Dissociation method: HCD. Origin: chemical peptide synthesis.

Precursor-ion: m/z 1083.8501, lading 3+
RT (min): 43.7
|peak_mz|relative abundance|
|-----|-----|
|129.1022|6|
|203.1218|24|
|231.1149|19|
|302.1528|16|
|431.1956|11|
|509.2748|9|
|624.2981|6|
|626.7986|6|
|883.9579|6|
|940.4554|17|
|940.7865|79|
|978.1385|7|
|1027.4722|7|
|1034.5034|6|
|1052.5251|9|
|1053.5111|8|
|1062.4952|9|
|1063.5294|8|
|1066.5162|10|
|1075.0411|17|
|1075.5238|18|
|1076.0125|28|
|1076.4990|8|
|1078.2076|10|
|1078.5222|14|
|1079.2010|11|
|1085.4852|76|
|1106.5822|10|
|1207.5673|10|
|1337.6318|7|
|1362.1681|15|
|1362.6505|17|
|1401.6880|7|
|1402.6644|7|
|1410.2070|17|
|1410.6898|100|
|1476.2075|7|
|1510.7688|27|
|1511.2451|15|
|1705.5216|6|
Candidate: MVAEPPVIC(cam)SHFAQDFSPEQNIKDSFQK 0.60
Observed mass: 3248.528 Da
Identified fragments: y1-H2O = 129.1022 | a2 = 203.1218 | b2 = 231.1149 | b3 = 302.1528 | b4 = 431.1956 | y4 = 509.2748 | y5 = 624.2981